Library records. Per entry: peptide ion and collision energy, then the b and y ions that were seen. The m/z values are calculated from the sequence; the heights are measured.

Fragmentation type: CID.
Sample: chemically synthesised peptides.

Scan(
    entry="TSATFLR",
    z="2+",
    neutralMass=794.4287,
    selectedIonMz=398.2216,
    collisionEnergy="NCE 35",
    msms=[(175.119, 3, "y1"), (189.087, 37, "b2"), (260.124, 4, "b3"), (288.203, 6, "y2"), (304.182, 5, "y5++"), (347.698, 7, "y6++"), (361.172, 10, "b4"), (435.271, 20, "y3"), (508.240, 1, "b5"), (536.319, 36, "y4"), (607.356, 100, "y5"), (621.324, 2, "b6"), (694.388, 8, "y6")]
)

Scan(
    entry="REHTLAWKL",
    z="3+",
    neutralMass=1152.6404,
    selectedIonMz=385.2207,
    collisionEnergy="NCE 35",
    msms=[(130.602, 6, "y2++"), (132.102, 22, "y1"), (143.579, 16, "b2++"), (212.109, 16, "b3++"), (260.197, 9, "y2"), (262.632, 41, "b4++"), (286.151, 56, "b2"), (315.702, 19, "y5++"), (319.174, 34, "b5++"), (354.693, 28, "b6++"), (366.226, 47, "y6++"), (423.210, 75, "b3"), (434.756, 6, "y7++"), (446.276, 19, "y3"), (447.733, 12, "b7++"), (499.277, 9, "y8++"), (511.780, 100, "b8++"), (517.313, 97, "y4"), (524.258, 19, "b4"), (630.397, 22, "y5"), (637.342, 3, "b5"), (708.379, 12, "b6"), (731.445, 3, "y6"), (894.458, 6, "b7")]
)

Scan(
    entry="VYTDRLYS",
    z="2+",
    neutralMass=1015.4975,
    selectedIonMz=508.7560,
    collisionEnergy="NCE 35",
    msms=[(263.139, 33, "b2"), (269.113, 13, "y2"), (327.166, 1, "y5++"), (364.187, 7, "b3"), (374.703, 6, "b6++"), (377.690, 3, "y6++"), (382.197, 2, "y3"), (456.235, 87, "b7++"), (459.222, 9, "y7++"), (479.214, 8, "b4"), (538.298, 4, "y4"), (635.315, 5, "b5"), (653.325, 11, "y5"), (748.399, 26, "b6"), (754.373, 100, "y6"), (911.462, 21, "b7"), (917.436, 6, "y7")]
)

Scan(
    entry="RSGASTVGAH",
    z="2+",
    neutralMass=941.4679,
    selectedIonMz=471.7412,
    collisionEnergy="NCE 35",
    msms=[(156.077, 30, "y1"), (227.114, 3, "y2"), (284.135, 9, "y3"), (358.688, 55, "b8++"), (383.204, 4, "y4"), (393.691, 5, "y9++"), (394.206, 11, "b9++"), (459.231, 3, "b5"), (560.279, 5, "b6"), (659.347, 17, "b7"), (699.342, 1, "y8"), (716.369, 15, "b8"), (786.374, 6, "y9"), (787.406, 100, "b9")]
)